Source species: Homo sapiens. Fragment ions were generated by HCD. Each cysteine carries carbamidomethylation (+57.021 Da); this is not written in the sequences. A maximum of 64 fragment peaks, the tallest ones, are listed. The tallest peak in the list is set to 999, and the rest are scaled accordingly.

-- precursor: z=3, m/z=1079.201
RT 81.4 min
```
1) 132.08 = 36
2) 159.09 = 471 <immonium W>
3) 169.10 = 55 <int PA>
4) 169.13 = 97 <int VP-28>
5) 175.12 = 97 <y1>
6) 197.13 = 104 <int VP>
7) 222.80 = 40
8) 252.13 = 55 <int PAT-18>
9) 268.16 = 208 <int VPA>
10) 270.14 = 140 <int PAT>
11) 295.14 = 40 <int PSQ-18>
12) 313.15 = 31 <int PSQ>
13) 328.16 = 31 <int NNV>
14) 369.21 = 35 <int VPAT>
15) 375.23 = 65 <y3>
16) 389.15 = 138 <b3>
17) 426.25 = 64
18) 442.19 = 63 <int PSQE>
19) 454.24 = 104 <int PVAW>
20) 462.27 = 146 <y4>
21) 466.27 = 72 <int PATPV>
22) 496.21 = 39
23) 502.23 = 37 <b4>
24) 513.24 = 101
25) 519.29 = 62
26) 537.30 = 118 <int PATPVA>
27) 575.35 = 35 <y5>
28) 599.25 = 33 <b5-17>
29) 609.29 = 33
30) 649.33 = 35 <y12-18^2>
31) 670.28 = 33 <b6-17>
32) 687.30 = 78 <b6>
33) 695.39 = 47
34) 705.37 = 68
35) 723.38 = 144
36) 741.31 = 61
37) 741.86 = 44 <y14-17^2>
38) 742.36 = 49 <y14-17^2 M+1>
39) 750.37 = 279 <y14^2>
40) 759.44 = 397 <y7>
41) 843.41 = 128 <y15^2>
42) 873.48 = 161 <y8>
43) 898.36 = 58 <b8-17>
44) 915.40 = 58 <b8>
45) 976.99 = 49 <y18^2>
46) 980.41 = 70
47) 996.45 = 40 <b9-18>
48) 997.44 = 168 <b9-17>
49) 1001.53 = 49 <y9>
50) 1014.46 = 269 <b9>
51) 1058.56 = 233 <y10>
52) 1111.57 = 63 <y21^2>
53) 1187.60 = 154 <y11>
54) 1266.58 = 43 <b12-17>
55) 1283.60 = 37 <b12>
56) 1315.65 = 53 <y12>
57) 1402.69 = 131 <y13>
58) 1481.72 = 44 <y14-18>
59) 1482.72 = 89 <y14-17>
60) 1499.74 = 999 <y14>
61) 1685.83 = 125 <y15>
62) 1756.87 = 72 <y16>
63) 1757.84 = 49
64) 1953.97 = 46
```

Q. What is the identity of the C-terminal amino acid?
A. That is arginine (R).

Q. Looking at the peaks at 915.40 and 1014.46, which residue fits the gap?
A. The gap amounts to 99.06; the matching residue is valine (V) at residue mass 99.07.

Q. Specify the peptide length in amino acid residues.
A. 30 amino acid residues.

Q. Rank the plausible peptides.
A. SDWLNANNVPATPVAWPSQEGQNPSLSSIR (confidence 99%)

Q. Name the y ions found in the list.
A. y1, y3, y4, y5, y7, y8, y9, y10, y11, y12, y13, y14, y15, y16, y18 and y21.

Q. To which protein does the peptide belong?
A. Carbamoyl-phosphate synthase [ammonia], mitochondrial (CPS1, P31327), residues 1395 to 1424.